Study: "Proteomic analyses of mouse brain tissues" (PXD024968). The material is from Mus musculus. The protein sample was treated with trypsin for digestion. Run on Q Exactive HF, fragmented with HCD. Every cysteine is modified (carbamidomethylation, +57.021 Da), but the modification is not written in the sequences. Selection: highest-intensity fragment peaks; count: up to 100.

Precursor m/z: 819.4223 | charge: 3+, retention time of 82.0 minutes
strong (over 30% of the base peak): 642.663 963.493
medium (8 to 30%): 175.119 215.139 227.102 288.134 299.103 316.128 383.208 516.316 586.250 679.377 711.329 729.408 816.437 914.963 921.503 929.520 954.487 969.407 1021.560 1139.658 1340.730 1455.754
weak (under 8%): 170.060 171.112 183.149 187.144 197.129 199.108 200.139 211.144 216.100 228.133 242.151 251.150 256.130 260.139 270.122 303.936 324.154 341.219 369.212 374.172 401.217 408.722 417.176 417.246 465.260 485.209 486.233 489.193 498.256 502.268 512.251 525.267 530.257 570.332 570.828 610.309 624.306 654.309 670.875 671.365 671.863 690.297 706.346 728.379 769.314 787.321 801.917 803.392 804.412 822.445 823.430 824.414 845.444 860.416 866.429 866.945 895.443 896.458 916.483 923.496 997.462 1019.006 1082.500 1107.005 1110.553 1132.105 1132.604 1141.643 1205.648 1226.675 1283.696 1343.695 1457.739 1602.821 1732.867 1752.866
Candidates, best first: {"LTWEPPEFDGGSPILHYVLER at M+1": "fairly high, 90%"}
Modifications: none
Cleavages seen: 17 of 20
Measured neutral mass: 2455.245 Da (M+1 peak)
Peak annotations: 963.49 y17^2+, 1139.66 y9, 383.21 b3-H2O, 816.44 y6, 679.38 y5, 914.96 y16^2+, 1340.73 y12, 316.13 int WE, 586.25 int PPEFD, 175.12 y1, 288.13 int TW, 215.14 b2, 929.52 y7, 954.49 y17-H2O^2+, 516.32 y4, 227.10 int EP, 1455.75 y13, 187.14 a2, 408.72 y6^2+, 512.25 b4-H2O, 417.25 y3, 801.92 y14^2+, 1019.01 y18-H2O^2+, 502.27 a4, 670.88 y12^2+, 530.26 b4, 197.13 b2-H2O, 1602.82 y14, 183.15 int PI-CO, 417.18 int TWE, 199.11 int EP-CO, 489.19 int PEFD, 324.15 int EPP, 706.35 b6-H2O, 401.22 b3, 211.14 int PI, 1226.68 y10, 270.12 int TW-H2O, 374.17 int PEF, 570.33 y9^2+, 260.14 int TW-CO, 728.38 y13^2+, 1283.70 y11, 465.26 y7^2+, 866.43 y15^2+, 251.15 int LH